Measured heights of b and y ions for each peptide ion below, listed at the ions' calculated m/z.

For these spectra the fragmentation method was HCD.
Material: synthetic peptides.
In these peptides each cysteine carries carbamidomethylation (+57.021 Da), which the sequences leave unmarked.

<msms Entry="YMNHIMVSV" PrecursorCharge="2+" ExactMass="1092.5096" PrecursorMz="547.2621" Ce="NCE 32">
<masses>205.118 659.297 790.337 118.086 546.213 889.406 976.438 330.152 304.187 295.111 409.154 395.672 799.413 488.723 930.454</masses>
<heights>100 83 73 57 45 26 8 5 4 3 3 2 2 1 1</heights>
<label>"y2" "b5" "b6" "y1" "b4" "b7" "b8" "b5++" "y3" "b2" "b3" "b6++" "y7" "b8++" "y8"</label>
</msms>

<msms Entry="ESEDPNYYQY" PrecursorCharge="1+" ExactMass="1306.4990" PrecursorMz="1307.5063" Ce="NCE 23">
<masses>998.374 835.310 847.362 1126.432 962.389 672.247 1091.432 636.266 473.203 310.140 461.151 750.309 558.204 1178.464</masses>
<heights>100 96 90 68 21 14 9 5 4 3 3 2 1 1</heights>
<label>"b8" "b7" "y6" "b9" "y7" "b6" "y8" "y4" "y3" "y2" "b4" "y5" "b5" "y9"</label>
</msms>

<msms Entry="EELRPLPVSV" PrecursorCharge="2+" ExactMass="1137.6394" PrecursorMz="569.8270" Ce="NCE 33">
<masses>205.118 738.414 934.536 118.086 418.237 528.278 401.239 1021.568 369.711 625.330 880.561 259.092 767.477 313.169 835.467</masses>
<heights>100 87 57 27 23 16 13 12 7 7 7 5 3 2 2</heights>
<label>"y2" "b6" "b8" "y1" "b7++" "b4" "y4" "b9" "b6++" "b5" "y8" "b2" "y7" "b5++" "b7"</label>
</msms>

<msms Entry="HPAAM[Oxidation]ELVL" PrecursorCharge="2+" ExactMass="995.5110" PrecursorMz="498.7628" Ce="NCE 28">
<masses>653.271 766.355 327.139 865.424 132.102 231.170 383.681 524.229 262.618 235.119 377.193</masses>
<heights>100 71 34 23 20 18 15 8 7 6 3</heights>
<label>"b6" "b7" "b6++" "b8" "y1" "y2" "b7++" "b5" "b5++" "b2" "b4"</label>
</msms>